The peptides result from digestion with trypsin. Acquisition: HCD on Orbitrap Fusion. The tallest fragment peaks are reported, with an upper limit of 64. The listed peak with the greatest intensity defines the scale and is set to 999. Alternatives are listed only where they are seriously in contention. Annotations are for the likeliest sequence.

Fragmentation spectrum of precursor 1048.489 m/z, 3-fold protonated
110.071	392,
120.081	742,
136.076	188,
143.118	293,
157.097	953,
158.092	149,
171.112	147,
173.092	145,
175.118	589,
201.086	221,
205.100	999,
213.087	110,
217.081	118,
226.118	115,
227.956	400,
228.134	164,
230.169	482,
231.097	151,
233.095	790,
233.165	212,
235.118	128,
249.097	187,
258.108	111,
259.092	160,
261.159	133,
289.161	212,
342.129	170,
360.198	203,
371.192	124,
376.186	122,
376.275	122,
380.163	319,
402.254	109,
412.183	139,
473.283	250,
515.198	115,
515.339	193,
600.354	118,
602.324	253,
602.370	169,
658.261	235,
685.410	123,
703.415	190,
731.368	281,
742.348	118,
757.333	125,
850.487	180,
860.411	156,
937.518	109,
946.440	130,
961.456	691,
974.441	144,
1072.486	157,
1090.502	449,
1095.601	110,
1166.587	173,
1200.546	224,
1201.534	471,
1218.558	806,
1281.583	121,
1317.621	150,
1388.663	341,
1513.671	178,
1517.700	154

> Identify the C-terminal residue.
R, arginine.

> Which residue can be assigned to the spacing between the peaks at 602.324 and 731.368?
A residue mass of 129.043, that of glutamate (E), matches the observed gap of 129.044.

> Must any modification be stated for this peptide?
No, there is none to report.

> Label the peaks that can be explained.
175.118: y1 | 289.161: y2 | 360.198: y3 | 473.283: y4 | 602.324: y5 | 731.368: y6 | 860.411: y7 | 961.456: y8 | 1090.502: y9 | 1218.558: y10 | 1317.621: y11 | 1388.663: y12 | 1517.700: y13 | 233.095: b2 | 380.163: b3 | 974.441: b8 | 1513.671: b14 | 757.333: b14(2+) | 158.092: y1-NH3 | 1072.486: y9-H2O | 1200.546: y10-H2O | 1201.534: y10-NH3 | 205.100: a2 | 946.440: a8 | 143.118: internal-GL-CO | 171.112: internal-GL | 173.092: internal-EA-CO | 201.086: internal-EA | 213.087: internal-ET-H2O | 217.081: internal-DT | 226.118: internal-PQ | 228.134: internal-VQ | 231.097: internal-ET | 233.165: internal-FL-CO | 235.118: internal-HP | 258.108: internal-QE | 259.092: internal-EE | 261.159: internal-FL | 371.192: internal-EAGL | 376.186: internal-FLD | 412.183: internal-PQGE | 110.071: H immonium | 120.081: F immonium

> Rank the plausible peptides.
TMFLDTQHPQGEAGLEAVQETEEELANR (confidence 99%)

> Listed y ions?
y1, y2, y3, y4, y5, y6, y7, y8, y9, y10, y11, y12 and y13.